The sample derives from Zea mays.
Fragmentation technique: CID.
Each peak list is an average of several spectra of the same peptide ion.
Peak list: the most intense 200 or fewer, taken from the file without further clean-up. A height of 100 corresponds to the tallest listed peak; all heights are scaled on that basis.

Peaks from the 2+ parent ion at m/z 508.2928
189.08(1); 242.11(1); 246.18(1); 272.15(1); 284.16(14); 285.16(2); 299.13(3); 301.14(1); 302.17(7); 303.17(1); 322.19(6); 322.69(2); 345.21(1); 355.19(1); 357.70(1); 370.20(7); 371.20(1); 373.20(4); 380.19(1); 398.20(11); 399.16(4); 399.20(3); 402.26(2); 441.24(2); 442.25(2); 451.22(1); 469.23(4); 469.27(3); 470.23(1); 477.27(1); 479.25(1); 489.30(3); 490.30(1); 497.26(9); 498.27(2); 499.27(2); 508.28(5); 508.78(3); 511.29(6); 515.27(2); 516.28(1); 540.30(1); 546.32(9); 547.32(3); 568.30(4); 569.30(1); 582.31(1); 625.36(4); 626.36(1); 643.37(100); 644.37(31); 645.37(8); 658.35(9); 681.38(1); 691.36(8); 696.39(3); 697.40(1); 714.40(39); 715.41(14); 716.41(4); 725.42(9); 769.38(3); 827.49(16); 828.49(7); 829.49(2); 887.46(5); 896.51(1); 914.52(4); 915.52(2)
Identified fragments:
| m/z | ion |
|---|---|
| 189.08 | b2 |
| 242.11 | int(PGS) |
| 246.18 | y2 |
| 272.15 | int(SLA) |
| 284.16 | b3-18 |
| 285.16 | b3-18+i |
| 299.13 | int(PGSG) |
| 301.14 | int(GSGV) |
| 302.17 | b3 |
| 303.17 | b3+i |
| 322.19 | y7(2+) |
| 322.69 | y7(2+)+i |
| 345.21 | a4 |
| 355.19 | b4-18 |
| 357.70 | y8(2+) |
| 373.20 | b4 |
| 398.20 | int(PGSGV) |
| 399.20 | int(PGSGV)+i |
| 402.26 | y4 |
| 489.30 | y5 |
| 490.30 | y5+i |
| 497.26 | int(PGSGVV) |
| 498.27 | int(PGSGVV)+i |
| 499.27 | int(PGSGVV)+2i |
| 508.28 | precursor(2+) |
| 508.78 | precursor(2+)+i |
| 546.32 | y6 |
| 547.32 | y6+i |
| 625.36 | y7-18 |
| 626.36 | y7-18+i |
| 643.37 | y7 |
| 644.37 | y7+i |
| 645.37 | y7+2i |
| 696.39 | y8-18 |
| 697.40 | y8-18+i |
| 714.40 | y8 |
| 715.41 | y8+i |
| 716.41 | y8+2i |
| 827.49 | y9 |
| 828.49 | y9+i |
| 829.49 | y9+2i |
| 896.51 | y10-18 |
| 914.52 | y10 |
| 915.52 | y10+i |
Candidate: TSLAPGSGVVK
ID confidence: 0.99
Close rivals: -
Calculated monoisotopic mass: 1014.5710 Da; Cleavages seen: 8 of 10; Order not shown by the fragments: G8-V9, V10-K11